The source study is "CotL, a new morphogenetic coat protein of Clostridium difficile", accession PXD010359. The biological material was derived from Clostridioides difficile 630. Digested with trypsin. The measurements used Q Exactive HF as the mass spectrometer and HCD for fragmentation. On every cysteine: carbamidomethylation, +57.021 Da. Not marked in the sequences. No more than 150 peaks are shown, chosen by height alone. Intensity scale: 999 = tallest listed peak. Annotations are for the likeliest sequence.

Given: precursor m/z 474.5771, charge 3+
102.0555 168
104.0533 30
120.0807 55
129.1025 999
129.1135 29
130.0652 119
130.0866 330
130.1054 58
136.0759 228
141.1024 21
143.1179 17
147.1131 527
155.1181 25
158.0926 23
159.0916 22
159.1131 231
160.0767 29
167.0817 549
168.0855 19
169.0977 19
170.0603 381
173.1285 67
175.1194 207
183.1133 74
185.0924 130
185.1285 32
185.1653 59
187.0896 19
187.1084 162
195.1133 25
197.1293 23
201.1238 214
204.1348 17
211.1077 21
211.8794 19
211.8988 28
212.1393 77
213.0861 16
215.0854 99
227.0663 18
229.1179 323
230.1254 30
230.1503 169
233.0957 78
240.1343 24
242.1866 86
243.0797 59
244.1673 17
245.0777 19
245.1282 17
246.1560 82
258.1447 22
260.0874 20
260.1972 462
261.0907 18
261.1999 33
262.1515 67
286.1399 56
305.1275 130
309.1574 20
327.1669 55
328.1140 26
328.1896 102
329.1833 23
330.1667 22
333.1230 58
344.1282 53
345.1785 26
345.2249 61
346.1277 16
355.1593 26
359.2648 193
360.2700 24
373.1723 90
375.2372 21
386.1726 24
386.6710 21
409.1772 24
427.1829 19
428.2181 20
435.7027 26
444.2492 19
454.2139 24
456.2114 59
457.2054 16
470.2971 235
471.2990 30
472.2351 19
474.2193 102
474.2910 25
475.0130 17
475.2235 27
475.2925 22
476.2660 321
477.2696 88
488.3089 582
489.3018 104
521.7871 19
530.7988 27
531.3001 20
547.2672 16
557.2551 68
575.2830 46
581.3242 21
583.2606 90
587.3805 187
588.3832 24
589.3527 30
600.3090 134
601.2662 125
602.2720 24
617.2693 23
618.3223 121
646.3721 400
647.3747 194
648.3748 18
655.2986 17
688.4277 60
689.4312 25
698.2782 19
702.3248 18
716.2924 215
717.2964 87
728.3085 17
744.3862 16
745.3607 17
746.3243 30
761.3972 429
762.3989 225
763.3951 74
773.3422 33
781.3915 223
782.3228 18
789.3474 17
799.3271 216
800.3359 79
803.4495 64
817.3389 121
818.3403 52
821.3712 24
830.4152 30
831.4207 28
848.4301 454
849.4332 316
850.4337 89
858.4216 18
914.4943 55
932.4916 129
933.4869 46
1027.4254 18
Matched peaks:
- y1-H2O+, 129.1025
- y4+, 488.3089
- y1+, 147.1131
- y2+, 260.1972
- y1-NH3+, 130.0866
- y4-H2O+, 470.2971
- b6-H2O+, 716.2924
- y3+, 359.2648
- y5+, 587.3805
- a1+, 102.0555
- y8+, 932.4916
- b5-H2O+, 601.2662
- b7-H2O+, 817.3389
- int(VEV), 328.1896
- int(TKED), 474.2193
- int(KED), 373.1723
- b6-H2O+ M+1, 717.2964
- y2-H2O+, 242.1866
- a2+, 233.0957
- y7+, 803.4495
- y6+, 688.4277
- b2-H2O+, 243.0797
- y8-H2O+, 914.4943
- b3-H2O+, 344.1282
- b7-H2O+ M+1, 818.3403
- y8+ M+1, 933.4869
- y2+ M+1, 261.1999
- y4-H2O+ M+1, 471.2990
- immonium M, 104.0533
- y9++, 530.7988
- int(TKED) M+1, 475.2235
- int(KED-H2O), 355.1593
- int(EDT-H2O), 328.1140
- y6+ M+1, 689.4312
- y3+ M+1, 360.2700
- b7-H2O++, 409.1772
- b5-H2O+ M+1, 602.2720
- y5+ M+1, 588.3832
- int(TVE), 330.1667
- y10++, 581.3242
- y9++ M+1, 531.3001
- y9-H2O++, 521.7871
- int(EDT), 346.1277
Proposed peptide: EMTKEDTVEVLK
Chance of being right: 0.99
Modified residues: none
Theoretical neutral mass: 1420.7119 Da
Error: -1.7 ppm
Explained intensity: 39%
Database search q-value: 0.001
Protein match: 5-nitroimidazole antibiotic resistance protein (CD630_14590, Q18BX7)
Protein positions: 11-22
Observed mass: 1420.709 Da